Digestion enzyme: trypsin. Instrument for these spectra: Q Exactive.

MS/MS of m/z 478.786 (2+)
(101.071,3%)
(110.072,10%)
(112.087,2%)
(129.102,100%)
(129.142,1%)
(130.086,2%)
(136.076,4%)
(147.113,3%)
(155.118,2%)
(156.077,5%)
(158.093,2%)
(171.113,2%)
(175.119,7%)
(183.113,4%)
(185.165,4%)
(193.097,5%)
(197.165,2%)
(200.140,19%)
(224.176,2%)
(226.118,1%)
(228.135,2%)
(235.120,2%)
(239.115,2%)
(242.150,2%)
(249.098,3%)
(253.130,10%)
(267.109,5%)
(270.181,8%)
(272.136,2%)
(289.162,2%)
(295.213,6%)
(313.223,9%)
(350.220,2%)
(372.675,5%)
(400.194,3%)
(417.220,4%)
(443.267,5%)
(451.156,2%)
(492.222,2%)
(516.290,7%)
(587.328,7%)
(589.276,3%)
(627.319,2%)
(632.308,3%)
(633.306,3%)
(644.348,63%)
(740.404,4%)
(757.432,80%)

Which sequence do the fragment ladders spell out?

The precursor at m/z 478.786, charge 2+, has a neutral mass of 955.557 Da.

y ladder, read from the C-terminal end, beginning with water plus a proton (19.018):
y1 175.119: +156.101 = R
y2 289.162: +114.043 = N
y3 417.220: +128.058 = Q
y4 516.290: +99.070 = V
y5 587.328: +71.038 = A
y6 644.348: +57.020 = G
y7 757.432: +113.084 = L/I
From the last y ion up to MH+: 199.13 = perhaps A + K (order unknown)

b ladder (N-terminus first), start = proton (1.007):
b2 200.140: +199.133 = perhaps A + K (order unknown)
b3 313.223: +113.083 = L/I

Partial sequence: [gap 199.133]LGAVQNR. Leu and Ile weigh the same, so both are written L.

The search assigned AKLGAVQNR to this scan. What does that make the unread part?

199.133: AK, 199.132 by calculation
The whole peptide comes to 955.556 Da, against 955.557 measured.

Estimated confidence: firm, 99%
Fragment matches:
101.07: immonium Q
112.09: immonium R-17
158.09: y1-17
171.11: LG internal
175.12: y1
183.11: b2-17
200.14: b2
228.14: VQ internal
242.15: LGA internal
272.14: y2-17
289.16: y2
295.21: b3-18
313.22: b3
400.19: y3-17
417.22: y3
443.27: y8^2+
516.29: y4
587.33: y5
627.32: y6-17
644.35: y6
740.40: y7-17
757.43: y7